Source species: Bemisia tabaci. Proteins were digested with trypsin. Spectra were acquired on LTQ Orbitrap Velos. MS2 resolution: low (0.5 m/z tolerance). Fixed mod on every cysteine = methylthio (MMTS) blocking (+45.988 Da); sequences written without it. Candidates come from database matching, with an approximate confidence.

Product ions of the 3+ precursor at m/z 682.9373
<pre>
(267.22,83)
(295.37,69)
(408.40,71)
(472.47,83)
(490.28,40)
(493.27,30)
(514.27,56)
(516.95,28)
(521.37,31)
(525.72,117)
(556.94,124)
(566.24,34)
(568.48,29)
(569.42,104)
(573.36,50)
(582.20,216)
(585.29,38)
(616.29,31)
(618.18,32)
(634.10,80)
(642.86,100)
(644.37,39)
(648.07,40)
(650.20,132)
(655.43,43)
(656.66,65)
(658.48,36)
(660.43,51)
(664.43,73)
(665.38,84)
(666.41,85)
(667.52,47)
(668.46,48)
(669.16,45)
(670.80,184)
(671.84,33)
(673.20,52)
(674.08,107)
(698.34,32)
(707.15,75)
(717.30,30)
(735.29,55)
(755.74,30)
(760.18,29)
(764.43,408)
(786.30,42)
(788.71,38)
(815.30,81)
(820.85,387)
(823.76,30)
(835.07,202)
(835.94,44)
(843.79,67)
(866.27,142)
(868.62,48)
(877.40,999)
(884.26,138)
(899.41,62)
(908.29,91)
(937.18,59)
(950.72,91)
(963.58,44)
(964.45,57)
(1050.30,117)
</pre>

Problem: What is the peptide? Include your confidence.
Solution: RDNDCETGLLCTDTGEGR - 99%

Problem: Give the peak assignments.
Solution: 634.10 is y6+ | 735.29 is y7+ | 884.26 is y8+ | 650.20 is b5+ | 1050.30 is b9+ | 525.72 is b9++ | 582.20 is b10++ | 656.66 is b11++ | 764.43 is b13++ | 815.30 is b14++ | 843.79 is b15++ | 908.29 is b16++ | 616.29 is y6-H2O+ | 717.30 is y7-H2O+ | 866.27 is y8-H2O+

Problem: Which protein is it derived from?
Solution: Prohormone-3 (BEMITA_LOCUS12814, A0A9P0F940), residues 99 to 116.

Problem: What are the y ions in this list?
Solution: y6, y7 and y8.